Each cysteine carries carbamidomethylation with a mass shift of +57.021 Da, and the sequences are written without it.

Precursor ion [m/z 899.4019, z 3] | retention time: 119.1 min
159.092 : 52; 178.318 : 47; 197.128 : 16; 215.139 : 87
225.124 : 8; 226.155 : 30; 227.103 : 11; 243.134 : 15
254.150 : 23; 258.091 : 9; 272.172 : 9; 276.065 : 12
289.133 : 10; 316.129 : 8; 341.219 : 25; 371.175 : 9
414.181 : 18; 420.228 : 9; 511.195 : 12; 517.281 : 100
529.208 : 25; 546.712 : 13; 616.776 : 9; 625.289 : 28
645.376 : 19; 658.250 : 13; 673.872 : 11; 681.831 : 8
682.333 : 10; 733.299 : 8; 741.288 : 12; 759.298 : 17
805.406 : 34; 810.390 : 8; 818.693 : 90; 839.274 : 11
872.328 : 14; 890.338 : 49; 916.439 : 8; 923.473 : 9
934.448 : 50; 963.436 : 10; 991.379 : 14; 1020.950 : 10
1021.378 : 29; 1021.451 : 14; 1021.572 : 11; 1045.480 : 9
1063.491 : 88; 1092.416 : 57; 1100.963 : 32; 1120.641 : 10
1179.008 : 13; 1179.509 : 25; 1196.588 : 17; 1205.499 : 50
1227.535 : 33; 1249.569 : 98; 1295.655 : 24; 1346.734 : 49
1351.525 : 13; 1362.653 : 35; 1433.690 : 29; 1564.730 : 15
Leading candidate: ELPGVCN(deam)ETMMALWEECKPCLK (prob. 0.98)
Modified residues: deamidation on N7
Molecular formula: C114H182N28O37S5
Monoisotopic mass: 2695.1824 Da
Precursor error: +0.5 ppm
Matched intensity: 67%
Cleavages seen: 15 of 21
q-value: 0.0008
Protein's organism: Homo sapiens
Neutral mass: 2695.184 Da
Order not fixed by the main ion series: E1-L2, G4-V5, E8-M10, C20-K22
Peak labels: y3 (420.228), y4 (517.281), y5 (645.376), y6 (805.406), y7 (934.448), y8 (1063.491), y9 (1249.569), y9^2 (625.289), y10 (1362.653), y10^2 (681.831), y11 (1433.690), y12 (1564.730), y15^2 (963.436), y16^2 (1020.950), y17^2 (1100.963), y19^2 (1179.008), y20^2 (1227.535), y20^3 (818.693), b2 (243.134), y7-18 (916.439), y8-18 (1045.480), y9-17^2 (616.776), b2-18 (225.124), a2 (215.139), int KP (226.155), int PGV (254.150), int PC (258.091), int CN(deam) (276.065), int CK (289.133), int WE (316.129), int PCL (371.175), int PGVC (414.181), int PGVCN(deam) (529.208), int PGVCN(deam)E (658.250), imm. W (159.092), y10^2 13C (682.333), y16^2 13C (1021.451), y19^2 13C (1179.509)

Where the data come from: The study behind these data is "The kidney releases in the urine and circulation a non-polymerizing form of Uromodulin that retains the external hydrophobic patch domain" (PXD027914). The origin of the sample is Homo sapiens. Sample details: method: Orbitrap Fusion Lumos, trypsin digest, EThcD. Proteins were cut into peptides with trypsin. Fragmented by HCD.